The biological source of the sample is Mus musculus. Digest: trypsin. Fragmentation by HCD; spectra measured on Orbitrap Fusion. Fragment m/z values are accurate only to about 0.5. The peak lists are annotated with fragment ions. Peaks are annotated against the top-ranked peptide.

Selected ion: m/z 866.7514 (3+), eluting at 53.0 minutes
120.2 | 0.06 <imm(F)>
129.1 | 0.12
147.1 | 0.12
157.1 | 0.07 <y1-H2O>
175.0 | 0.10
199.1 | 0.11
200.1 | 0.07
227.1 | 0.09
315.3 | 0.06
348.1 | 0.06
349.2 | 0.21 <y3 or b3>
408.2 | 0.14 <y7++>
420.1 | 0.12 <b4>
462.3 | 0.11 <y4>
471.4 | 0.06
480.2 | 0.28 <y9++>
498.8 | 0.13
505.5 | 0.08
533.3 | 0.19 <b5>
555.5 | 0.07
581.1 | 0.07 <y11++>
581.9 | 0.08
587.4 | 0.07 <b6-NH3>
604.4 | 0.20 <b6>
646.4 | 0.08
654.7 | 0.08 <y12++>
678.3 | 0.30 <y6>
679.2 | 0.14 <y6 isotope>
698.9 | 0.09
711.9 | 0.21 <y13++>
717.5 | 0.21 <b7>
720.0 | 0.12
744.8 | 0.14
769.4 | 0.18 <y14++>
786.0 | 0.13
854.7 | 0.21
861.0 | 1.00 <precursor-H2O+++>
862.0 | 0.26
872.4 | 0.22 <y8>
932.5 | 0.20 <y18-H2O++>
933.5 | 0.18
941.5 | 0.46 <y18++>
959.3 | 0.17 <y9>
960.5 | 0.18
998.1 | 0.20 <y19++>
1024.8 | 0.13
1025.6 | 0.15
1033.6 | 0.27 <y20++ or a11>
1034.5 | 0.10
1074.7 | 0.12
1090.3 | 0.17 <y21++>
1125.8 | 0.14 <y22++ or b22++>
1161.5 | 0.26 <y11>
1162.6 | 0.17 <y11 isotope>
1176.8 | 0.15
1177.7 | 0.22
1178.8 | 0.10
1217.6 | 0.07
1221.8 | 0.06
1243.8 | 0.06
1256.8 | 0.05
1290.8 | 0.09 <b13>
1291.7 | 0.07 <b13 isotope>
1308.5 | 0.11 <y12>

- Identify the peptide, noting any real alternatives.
  #1 KGYALALSGTVDNFSDSGHSEISSR, high

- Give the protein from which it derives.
  Rap guanine nucleotide exchange factor 2 (Rapgef2, Q8CHG7), residues 1126 to 1150.